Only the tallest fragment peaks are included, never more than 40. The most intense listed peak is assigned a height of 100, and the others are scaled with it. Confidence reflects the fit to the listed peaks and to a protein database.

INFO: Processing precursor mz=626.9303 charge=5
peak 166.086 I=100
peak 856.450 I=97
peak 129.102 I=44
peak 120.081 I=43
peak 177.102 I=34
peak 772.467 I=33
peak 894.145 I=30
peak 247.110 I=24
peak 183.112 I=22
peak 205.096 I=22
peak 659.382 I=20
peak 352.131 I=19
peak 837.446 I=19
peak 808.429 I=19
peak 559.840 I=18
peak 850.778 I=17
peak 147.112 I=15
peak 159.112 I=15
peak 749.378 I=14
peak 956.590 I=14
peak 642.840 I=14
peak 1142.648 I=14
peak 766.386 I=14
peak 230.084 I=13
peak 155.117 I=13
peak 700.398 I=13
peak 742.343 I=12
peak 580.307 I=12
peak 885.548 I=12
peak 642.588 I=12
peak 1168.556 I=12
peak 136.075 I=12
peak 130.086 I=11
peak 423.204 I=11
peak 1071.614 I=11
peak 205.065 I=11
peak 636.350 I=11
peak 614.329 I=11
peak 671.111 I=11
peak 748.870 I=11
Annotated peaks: 147.11 y1, 659.38 y5, 772.47 y6, 885.55 y7, 956.59 y8, 1071.61 y9, 1142.65 y10, 636.35 y11 2+, 700.40 y12 2+, 808.43 y14 2+, 837.45 y23 3+, 856.45 y24 3+, 894.15 y25 3+, 247.11 b2, 129.10 y1-H2O, 130.09 y1-NH3, 183.11 b2-CH4SO, 614.33 b7-CH4SO, 177.10 internal-GF-CO, 205.07 internal-M(+15.99)G, 205.10 internal-GF, 352.13 internal-M(+15.99)GF, 120.08 immonium F
Candidate: VM(+15.99)GFIGGTSDRPAPITDKEADAILNRLEK
Estimated probability: 99%
Mods: oxidation on M2
Mass error: +0.7 ppm
Matched intensity: 64%
Bonds covered: 14 of 28
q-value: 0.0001
Protein's organism: Vibrio cholerae
Precursor neutral mass: 3129.615 Da

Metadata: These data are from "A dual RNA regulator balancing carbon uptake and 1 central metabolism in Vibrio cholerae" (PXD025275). Material from Vibrio cholerae O1 biovar El Tor str. N16961 was analysed. Sample conditions: material: cell lysate immunoprecipitate; genotype: wild type with SPA-tagged vcdP over-expression plasmid; treatment: anti-FLAG pull-down; medium: LB; time: mid-log phase. The proteins were cleaved with trypsin. Fragmentation by HCD; spectra measured on Q Exactive Plus.